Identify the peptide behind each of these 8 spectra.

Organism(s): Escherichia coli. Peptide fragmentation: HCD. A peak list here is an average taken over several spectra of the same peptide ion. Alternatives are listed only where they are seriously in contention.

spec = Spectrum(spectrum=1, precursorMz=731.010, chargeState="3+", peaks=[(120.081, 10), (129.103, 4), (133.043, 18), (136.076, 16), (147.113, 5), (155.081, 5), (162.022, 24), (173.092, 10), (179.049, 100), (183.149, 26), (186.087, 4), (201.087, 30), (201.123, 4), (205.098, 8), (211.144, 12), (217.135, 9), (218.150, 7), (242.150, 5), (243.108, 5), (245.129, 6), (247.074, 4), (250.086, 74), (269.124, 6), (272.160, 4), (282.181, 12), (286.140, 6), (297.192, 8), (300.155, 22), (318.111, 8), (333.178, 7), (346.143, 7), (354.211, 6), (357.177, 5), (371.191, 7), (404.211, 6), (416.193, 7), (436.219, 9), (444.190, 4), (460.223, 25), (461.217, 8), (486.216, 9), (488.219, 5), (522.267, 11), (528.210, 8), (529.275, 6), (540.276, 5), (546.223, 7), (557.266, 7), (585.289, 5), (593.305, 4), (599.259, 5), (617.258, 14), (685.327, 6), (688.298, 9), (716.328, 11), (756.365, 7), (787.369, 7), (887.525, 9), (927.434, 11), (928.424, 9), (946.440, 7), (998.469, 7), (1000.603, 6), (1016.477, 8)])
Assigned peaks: 133.04: imm. C(cam) | 136.08: imm. Y | 155.08: internal PG | 173.09: a2 | 179.05: y1 | 183.15: internal PI-CO | 201.09: b2 | 211.14: internal PI | 242.15: internal AVA | 243.11: internal AGN | 247.07: internal MD | 250.09: y2 | 269.12: internal GNP | 272.16: a3 | 282.18: internal PIA | 286.14: internal DAV | 300.16: b3 | 318.11: internal MDA | 346.14: internal VMD | 357.18: internal DAVA | 460.22: y4 | 528.21: b5-H2O | 546.22: b5 | 617.26: b6 | 716.33: b7 | 787.37: b8 | 998.47: b11
Putative IDs:
1) AEVMDAVAPGGLGGTYAGNPIAC(cam), fairly high, 90%

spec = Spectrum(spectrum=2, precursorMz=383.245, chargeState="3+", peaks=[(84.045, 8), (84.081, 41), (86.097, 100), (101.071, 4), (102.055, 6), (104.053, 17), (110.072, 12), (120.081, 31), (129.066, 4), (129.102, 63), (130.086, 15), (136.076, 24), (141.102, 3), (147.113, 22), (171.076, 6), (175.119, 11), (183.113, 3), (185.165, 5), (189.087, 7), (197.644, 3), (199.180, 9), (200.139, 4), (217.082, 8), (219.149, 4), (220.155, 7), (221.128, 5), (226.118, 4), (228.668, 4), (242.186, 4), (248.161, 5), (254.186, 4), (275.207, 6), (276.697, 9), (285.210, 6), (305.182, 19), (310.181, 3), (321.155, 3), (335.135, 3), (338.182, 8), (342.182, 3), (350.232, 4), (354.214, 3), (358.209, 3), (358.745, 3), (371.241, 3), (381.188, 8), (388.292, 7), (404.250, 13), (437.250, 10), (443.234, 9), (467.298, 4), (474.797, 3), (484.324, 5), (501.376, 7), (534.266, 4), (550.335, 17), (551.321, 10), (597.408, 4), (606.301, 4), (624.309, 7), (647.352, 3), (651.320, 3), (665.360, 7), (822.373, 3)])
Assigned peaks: 84.08: imm. K-NH3 | 86.10: imm. L/I | 129.10: y1-H2O | 130.09: y1-NH3 | 136.08: imm. Y | 147.11: y1 | 183.11: b2-NH3 | 200.14: b2 | 275.21: y2 | 335.14: internal YGN | 388.29: y3 | 474.80: y8 2+ | 501.38: y4 | 534.27: b5 | 647.35: b6
Putative IDs:
1) AKYGNILLKK, high, 99%

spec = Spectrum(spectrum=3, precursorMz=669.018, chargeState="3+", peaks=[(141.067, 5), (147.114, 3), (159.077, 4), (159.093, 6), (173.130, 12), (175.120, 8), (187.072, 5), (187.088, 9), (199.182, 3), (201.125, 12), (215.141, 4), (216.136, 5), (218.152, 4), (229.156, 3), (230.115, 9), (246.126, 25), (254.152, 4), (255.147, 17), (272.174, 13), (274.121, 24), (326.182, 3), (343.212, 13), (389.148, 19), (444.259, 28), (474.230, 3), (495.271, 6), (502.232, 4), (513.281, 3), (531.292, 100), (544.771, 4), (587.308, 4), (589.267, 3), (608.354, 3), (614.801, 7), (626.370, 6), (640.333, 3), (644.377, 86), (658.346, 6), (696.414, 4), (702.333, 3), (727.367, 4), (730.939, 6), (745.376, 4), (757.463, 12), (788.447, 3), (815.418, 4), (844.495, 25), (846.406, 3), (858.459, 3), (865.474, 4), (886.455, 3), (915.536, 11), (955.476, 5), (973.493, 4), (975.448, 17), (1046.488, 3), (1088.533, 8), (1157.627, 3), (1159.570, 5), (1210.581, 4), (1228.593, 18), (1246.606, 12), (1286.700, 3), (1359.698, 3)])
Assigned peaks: 147.11: y1 | 159.08: a2 | 187.07: b2 | 201.13: y2-NH3 | 218.15: y2 | 531.29: y10-NH3 2+ | 608.35: y5-NH3 | 696.41: y6 | 730.94: y13 2+ | 788.45: y14 2+ | 1210.58: b11
Putative IDs:
1) ADENDIRLPGEVAFFIAK, fairly high, 90%

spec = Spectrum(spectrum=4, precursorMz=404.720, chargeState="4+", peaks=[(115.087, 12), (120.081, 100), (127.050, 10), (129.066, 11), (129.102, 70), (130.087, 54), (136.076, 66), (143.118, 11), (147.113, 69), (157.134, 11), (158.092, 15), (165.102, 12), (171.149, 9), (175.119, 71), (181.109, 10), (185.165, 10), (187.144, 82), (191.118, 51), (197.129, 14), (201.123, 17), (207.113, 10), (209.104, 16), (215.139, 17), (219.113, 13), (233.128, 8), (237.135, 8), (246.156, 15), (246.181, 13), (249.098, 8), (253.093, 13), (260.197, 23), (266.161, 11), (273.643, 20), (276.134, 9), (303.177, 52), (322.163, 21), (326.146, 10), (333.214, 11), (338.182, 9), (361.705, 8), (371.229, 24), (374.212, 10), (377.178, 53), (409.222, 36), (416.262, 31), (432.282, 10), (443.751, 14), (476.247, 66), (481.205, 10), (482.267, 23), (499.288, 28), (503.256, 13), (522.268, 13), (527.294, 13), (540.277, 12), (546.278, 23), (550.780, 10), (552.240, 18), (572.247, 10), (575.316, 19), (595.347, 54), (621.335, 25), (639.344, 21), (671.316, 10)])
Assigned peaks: 120.08: imm. F | 129.10: y1-H2O | 130.09: y1-NH3 | 136.08: imm. Y | 147.11: y1 | 191.12: a2 | 219.11: b2 | 260.20: y2 | 371.23: y3-NH3 | 374.21: internal PYL | 499.29: y4-NH3 | 550.78: b9 2+
Putative IDs:
1) AFQHKPYLDQQLK, fairly high, 90%

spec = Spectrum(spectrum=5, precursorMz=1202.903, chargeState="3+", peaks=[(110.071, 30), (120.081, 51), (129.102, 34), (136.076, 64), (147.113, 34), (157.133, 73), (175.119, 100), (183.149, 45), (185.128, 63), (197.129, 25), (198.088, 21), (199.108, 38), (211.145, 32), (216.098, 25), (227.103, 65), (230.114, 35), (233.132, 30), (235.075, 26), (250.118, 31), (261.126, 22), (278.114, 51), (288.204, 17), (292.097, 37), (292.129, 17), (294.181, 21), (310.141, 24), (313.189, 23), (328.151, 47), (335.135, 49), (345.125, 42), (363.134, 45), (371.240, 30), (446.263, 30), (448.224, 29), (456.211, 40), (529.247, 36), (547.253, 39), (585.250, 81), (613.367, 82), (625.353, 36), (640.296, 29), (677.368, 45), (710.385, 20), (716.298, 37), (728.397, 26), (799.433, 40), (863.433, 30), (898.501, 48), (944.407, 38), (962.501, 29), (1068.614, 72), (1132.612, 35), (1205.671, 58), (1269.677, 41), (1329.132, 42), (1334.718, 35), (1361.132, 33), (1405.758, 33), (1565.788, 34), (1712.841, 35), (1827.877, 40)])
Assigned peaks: 110.07: imm. H | 120.08: imm. F | 157.13: a2 | 175.12: y1 | 185.13: b2 | 198.09: internal AGS-H2O | 216.10: internal AGS | 288.20: y2 | 292.10: internal GSM(ox) | 310.14: internal PET-H2O | 313.19: b4 | 328.15: internal PET | 363.13: internal AGSM(ox) | 371.24: y3-CH4SO | 456.21: internal PETQ | 529.25: b6-H2O | 547.25: b6 | 585.25: internal PETQE | 613.37: y5-CH4SO | 677.37: y5 | 710.39: b9-CH4SO | 716.30: internal PETQEM | 728.40: y6-CH4SO | 799.43: y7-CH4SO | 863.43: y7 | 898.50: y8-CH4SO | 962.50: y8 | 1068.61: y10-CH4SO | 1132.61: y10 | 1205.67: y11-CH4SO | 1269.68: y11 | 1334.72: y12-CH4SO | 1405.76: y13-CH4SO | 1565.79: y14-CH4SO | 1712.84: y15-CH4SO | 1827.88: y16-CH4SO
Putative IDs:
1) AIAGSM(ox)IGGIPETQEMLDFC(cam)AEHGIVADIEM(ox)IR, fairly high, 90%

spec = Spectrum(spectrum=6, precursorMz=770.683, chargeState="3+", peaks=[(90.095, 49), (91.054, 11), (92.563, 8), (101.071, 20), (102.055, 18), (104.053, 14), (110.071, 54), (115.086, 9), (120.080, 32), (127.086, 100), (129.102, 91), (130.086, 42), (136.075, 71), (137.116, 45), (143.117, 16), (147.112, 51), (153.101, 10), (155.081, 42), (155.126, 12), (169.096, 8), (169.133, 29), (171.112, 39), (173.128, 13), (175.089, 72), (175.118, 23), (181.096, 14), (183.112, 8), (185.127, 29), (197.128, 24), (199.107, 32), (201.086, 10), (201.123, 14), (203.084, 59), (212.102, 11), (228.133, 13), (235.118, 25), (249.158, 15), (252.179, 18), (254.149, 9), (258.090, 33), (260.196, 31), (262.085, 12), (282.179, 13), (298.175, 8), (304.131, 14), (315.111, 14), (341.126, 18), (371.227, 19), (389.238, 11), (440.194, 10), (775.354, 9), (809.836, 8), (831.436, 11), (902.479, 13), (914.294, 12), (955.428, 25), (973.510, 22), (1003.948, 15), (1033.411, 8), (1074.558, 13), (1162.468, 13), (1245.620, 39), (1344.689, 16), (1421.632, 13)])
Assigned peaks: 101.07: imm. Q | 102.06: imm. E | 104.05: imm. M | 129.10: y1-H2O | 130.09: y1-NH3 | 147.11: y1 | 175.09: a2 | 203.08: b2 | 258.09: internal PGC | 260.20: y2 | 262.09: internal GCT | 304.13: b3 | 371.23: y3-H2O | 389.24: y3 | 440.19: b5-H2O | 775.35: y13 2+ | 955.43: y17 2+ | 1003.95: y18 2+ | 1421.63: y12
Putative IDs:
1) AMTPGCTVQAC(cam)GLRDNMDELK, fairly high, 90%

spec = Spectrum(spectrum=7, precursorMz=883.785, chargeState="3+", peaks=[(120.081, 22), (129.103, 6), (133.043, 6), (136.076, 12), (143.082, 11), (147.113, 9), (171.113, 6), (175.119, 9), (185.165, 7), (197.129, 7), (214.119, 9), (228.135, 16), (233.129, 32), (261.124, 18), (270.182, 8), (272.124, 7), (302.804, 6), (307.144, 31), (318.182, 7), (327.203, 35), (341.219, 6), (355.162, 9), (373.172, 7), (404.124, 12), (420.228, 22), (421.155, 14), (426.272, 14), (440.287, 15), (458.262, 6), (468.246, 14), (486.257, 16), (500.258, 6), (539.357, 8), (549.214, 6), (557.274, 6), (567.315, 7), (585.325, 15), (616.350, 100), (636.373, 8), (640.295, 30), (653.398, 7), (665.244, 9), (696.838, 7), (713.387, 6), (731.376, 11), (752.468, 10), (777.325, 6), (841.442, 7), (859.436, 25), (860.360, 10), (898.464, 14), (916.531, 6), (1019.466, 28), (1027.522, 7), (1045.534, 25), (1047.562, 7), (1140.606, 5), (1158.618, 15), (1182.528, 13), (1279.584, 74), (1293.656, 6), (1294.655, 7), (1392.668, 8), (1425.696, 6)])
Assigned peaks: 120.08: imm. F | 129.10: y1-H2O | 133.04: imm. C(cam) | 136.08: imm. Y | 143.08: b2 | 147.11: y1 | 197.13: internal PV | 228.14: internal VQ | 233.13: internal PY-CO | 261.12: internal PY | 272.12: b3 | 307.14: y2 | 318.18: internal GFI | 341.22: internal LVQ | 355.16: b4-H2O | 373.17: b4 | 404.12: internal C(cam)GAD | 420.23: y3 | 421.16: internal PYC(cam) | 458.26: a5 | 468.25: b5-H2O | 486.26: b5 | 549.21: internal PYC(cam)GA | 567.32: b6-H2O | 585.33: b6 | 616.35: y5 | 640.30: y11 2+ | 696.84: y12 2+ | 713.39: b7 | 731.38: y6 | 841.44: b8 | 859.44: y8 | 898.46: b9 | 1019.47: y9 | 1027.52: b10-H2O | 1045.53: b10 | 1140.61: b11-H2O | 1158.62: b11 | 1182.53: y10 | 1279.58: y11 | 1392.67: y12
Putative IDs:
1) AAETLVQQGFIVLPYC(cam)GADPVLC(cam)K, high, 99%

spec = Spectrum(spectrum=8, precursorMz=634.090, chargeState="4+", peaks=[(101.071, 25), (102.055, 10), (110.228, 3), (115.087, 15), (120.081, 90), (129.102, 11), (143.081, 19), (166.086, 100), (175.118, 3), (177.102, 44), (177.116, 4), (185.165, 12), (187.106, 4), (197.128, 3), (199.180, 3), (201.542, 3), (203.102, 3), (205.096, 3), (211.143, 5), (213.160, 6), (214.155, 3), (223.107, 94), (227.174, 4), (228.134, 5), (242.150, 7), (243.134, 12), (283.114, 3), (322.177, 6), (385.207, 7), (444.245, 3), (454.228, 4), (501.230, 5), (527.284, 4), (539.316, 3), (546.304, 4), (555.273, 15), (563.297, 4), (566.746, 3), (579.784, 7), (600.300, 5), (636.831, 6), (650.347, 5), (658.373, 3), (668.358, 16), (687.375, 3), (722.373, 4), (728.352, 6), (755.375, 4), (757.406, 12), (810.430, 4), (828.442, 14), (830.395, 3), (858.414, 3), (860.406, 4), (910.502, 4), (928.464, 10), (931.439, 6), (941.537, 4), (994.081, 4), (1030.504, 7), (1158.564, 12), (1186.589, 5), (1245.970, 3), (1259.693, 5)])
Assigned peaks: 101.07: imm. Q | 102.06: imm. E | 115.09: a2 | 120.08: imm. F | 143.08: b2 | 166.09: y1 | 185.17: internal LV-CO | 205.10: y2-H2O | 213.16: internal LV | 214.16: internal QL-CO | 223.11: y2 | 228.13: internal VQ | 242.15: internal QL | 243.13: internal LE | 322.18: y3 | 385.21: b4 | 454.23: b5-H2O | 555.27: b6-H2O | 668.36: b7-H2O | 757.41: b8 | 810.43: b9-H2O | 828.44: b9 | 941.54: b10
Putative IDs:
1) AALESTLAAITESLKEGDAVQLVGF, fairly high, 90%